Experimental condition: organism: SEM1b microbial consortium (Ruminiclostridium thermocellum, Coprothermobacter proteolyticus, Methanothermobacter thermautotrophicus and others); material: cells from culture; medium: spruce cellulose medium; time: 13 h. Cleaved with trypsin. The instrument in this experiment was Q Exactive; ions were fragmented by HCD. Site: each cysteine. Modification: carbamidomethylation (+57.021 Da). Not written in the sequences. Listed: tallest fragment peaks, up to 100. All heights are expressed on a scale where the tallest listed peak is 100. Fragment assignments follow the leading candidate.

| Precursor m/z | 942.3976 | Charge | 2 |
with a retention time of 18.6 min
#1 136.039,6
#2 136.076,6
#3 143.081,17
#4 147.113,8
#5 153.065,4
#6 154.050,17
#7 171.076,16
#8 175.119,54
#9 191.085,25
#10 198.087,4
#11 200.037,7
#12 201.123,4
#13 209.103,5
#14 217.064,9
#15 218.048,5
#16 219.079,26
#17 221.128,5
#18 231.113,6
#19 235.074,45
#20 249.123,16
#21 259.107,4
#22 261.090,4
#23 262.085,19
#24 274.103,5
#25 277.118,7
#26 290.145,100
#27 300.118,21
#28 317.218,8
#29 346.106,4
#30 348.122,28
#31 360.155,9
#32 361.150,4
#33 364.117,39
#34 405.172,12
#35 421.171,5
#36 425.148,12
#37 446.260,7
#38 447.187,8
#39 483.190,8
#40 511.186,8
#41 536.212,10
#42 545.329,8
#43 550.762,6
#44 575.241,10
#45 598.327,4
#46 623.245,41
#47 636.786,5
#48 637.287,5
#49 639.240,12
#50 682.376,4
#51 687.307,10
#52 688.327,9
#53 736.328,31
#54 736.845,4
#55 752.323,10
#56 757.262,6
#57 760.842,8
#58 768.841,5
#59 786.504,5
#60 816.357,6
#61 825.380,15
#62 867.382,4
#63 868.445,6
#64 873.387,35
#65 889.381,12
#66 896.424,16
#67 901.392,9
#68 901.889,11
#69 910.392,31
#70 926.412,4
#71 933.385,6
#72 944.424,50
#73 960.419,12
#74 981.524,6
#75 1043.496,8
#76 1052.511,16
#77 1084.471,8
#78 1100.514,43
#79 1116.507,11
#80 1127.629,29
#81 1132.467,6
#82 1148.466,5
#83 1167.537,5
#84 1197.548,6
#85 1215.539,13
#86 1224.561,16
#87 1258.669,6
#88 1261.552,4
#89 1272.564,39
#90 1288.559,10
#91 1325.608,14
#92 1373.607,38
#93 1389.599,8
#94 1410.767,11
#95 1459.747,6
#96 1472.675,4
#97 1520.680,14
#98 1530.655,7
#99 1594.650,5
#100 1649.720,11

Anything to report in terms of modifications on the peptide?
Yes, as follows: oxidation on M2.

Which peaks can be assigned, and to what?
y1 at 175.12; y2 at 290.15; y3 at 405.17; y4 at 536.21; y5 at 623.25; y6 at 736.33; y7 at 873.39; y8 at 944.42; y9 at 1043.50; y10 at 1100.51; y10^2 at 550.76; y11 at 1215.54; y12 at 1272.56; y12^2 at 636.79; y13 at 1373.61; y13^2 at 687.31; y14 at 1520.68; y14^2 at 760.84; y15 at 1649.72; b2 at 235.07; b3 at 364.12; b4 at 511.19; b11 at 1148.47; b12 at 1261.55; b15 at 1594.65; y8-H2O at 926.41; y14-NH3^2 at 752.32; y15-H2O^2 at 816.36; b2-CH4SO at 171.08; b2-H2O at 217.06; b3-CH4SO at 300.12; b3-H2O at 346.11; b4-CH4SO at 447.19; b11-CH4SO at 1084.47; b12-CH4SO at 1197.55; b15-CH4SO at 1530.66; a4 at 483.19; precursor-CH4SO^2 at 910.39; precursor-H2O^2 at 933.39; int(SM-CO) at 191.09; int(LS) at 201.12; int(AH) at 209.10; int(SM) at 219.08; int(FT-CO) at 221.13; int(FT-H2O) at 231.11; int(FT) at 249.12; int(EF-H2O) at 259.11; int(TGD) at 274.10; int(EF) at 277.12; int(FTGD) at 421.17; y12^2+i at 637.29

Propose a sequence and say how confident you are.
SM(ox)EFTGDGVAHLSMDDR - 0.99

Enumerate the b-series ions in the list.
b2, b3, b4, b11, b12 and b15.

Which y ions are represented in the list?
y1, y2, y3, y4, y5, y6, y7, y8, y9, y10, y11, y12, y13, y14 and y15.

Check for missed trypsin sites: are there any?
No site was missed.